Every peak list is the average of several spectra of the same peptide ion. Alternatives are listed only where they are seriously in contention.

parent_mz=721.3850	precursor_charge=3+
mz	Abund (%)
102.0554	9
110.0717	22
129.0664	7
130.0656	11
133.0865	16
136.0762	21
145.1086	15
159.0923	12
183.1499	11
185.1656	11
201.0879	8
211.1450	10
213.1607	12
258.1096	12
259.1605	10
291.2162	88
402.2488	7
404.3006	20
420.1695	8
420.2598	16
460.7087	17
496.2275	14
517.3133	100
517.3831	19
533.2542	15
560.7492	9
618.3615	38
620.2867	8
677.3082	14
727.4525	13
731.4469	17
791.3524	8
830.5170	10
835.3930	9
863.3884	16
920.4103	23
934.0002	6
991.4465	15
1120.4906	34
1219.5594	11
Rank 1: [iTRAQ4plex]-DC[Carbamidomethyl]ISGWGAEVLVLTPEK[iTRAQ4plex], probability 99%
Theoretical neutral mass: 2161.1333 Da; Share of listed intensity explained: 73%; Residues whose order the peaks leave open: D1-C2
What each peak is:
  291.2162 y1
  420.2598 y2
  517.3133 y3
  259.1605 y3++
  618.3615 y4
  731.4469 y5
  830.5170 y6
  420.1695 b2
  533.2542 b3
  620.2867 b4
  677.3082 b5
  863.3884 b6
  920.4103 b7
  991.4465 b8
  1120.4906 b9
  1219.5594 b10
  402.2488 y2-H2O
  835.3930 a6
  129.0664 GA internal
  185.1656 VL-CO internal
  201.0879 AE internal
  213.1607 VL internal
  258.1096 GAE internal
  102.0554 E immonium
  159.0923 W immonium
  145.1086 tag ion

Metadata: The sample was taken from Plasmodium falciparum. The technique used to fragment the peptides was HCD.